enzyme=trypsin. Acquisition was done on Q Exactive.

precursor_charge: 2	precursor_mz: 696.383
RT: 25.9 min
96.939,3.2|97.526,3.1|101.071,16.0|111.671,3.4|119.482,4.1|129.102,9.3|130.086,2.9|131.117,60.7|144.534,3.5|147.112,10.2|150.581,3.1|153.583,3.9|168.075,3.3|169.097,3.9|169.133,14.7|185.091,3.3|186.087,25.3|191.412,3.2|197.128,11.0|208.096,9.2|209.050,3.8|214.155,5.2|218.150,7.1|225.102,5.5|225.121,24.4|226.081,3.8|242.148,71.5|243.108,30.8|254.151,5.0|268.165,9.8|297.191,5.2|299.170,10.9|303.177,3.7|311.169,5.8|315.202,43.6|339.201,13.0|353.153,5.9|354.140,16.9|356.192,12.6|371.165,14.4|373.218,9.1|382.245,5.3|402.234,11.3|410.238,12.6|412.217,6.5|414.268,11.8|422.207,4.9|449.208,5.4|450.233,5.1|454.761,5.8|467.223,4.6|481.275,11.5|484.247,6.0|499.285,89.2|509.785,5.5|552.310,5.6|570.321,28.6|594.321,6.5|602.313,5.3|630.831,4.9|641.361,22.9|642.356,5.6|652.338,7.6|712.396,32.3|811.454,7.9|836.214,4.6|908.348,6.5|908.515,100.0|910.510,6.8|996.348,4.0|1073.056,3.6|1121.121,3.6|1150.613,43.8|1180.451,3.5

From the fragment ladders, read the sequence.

Since the precursor at m/z 696.383 has charge 2+, its neutral mass is 1390.751 Da.

For the y series, read from the C-terminus and start from water plus a proton (19.018):
y1 147.112: +128.094 = K
y2 218.150: +71.038 = A
y3 315.202: +97.052 = P
y4 402.234: +87.032 = S
y5 499.285: +97.051 = P
y6 570.321: +71.036 = A
y7 641.361: +71.040 = A
y8 712.396: +71.035 = A
y9 811.454: +99.058 = V
y10 908.515: +97.061 = P
y(n) 1150.613: +242.098 = a gap that could be N + Q
MH+ - last y ion: 241.15 = a gap that could be L/I + Q

b series, reading in from the N-terminus, initial value a proton (1.007):
b2 242.148: +241.141 = a gap that could be L/I + Q
b3 299.170: +57.022 = G
b4 356.192: +57.022 = G
b5 484.247: +128.055 = Q

These singly charged ions give only part of the sequence: {241.141}GGQPVAAAPSPAK.

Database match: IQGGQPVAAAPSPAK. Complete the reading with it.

241.141 Da is IQ, whose residues add up to 241.143.
Total: 1390.757 Da calculated, 1390.751 Da from the precursor.

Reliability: 99%
Assignments: 101.071 (Q immonium); 129.102 (y1-H2O); 130.086 (y1-NH3); 147.112 (y1); 169.097 (internal AP); 169.133 (internal PV-CO); 185.091 (internal PS); 186.087 (internal QG); 197.128 (internal PV); 214.155 (a2); 218.150 (y2); 225.121 (b2-NH3); 242.148 (b2); 243.108 (internal QGG); 268.165 (internal PVA); 297.191 (y3-H2O); 299.170 (b3); 311.169 (internal AAAP); 315.202 (y3); 339.201 (internal PVAA); 356.192 (b4); 371.165 (internal QGGQ); 402.234 (y4); 410.238 (internal PVAAA); 454.761 (y10²⁺); 467.223 (b5-NH3); 481.275 (y5-H2O); 484.247 (b5); 499.285 (y5); 509.785 (y11-H2O²⁺); 552.310 (y6-H2O); 570.321 (y6); 630.831 (y14-H2O²⁺); 641.361 (y7); 712.396 (y8); 811.454 (y9); 908.515 (y10); 1150.613 (y13)